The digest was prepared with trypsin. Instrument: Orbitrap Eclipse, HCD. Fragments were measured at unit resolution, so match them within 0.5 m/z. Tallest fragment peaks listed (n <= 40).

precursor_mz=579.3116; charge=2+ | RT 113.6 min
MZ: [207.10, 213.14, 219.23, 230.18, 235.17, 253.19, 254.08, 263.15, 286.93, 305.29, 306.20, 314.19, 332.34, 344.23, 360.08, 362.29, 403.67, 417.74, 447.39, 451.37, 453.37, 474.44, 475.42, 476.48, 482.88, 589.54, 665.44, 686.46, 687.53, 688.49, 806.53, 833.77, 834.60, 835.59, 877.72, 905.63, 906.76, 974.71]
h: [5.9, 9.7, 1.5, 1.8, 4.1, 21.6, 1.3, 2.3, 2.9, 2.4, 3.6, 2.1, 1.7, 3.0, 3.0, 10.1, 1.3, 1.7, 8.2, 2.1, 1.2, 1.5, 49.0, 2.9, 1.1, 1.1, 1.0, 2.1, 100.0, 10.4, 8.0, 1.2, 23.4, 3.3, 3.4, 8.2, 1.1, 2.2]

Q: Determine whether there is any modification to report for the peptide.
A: Yes. To be listed: a TMTpro tag on the N-terminus.

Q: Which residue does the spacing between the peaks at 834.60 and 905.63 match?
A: A difference of 71.03 is observed; it matches alanine (A), residue mass 71.04.

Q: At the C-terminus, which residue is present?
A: F = phenylalanine.

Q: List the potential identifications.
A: (+304.21)-GLPDFASF, very strong

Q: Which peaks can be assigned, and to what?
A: 253.19 y2; 362.29 b1; 475.42 b2; 687.53 b4; 834.60 b5; 905.63 b6; 235.17 y2-H2O; 306.20 y3-H2O; 665.44 y6-H2O; 974.71 b7-H2O; 447.39 a2; 806.53 a5; 476.48 b2 M+1; 688.49 b4 M+1; 835.59 b5 M+1; 906.76 b6 M+1

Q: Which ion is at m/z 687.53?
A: Ion: b4. m/z: 687.53. Corresponds to the first 4 residues (GLPD), charge 1+.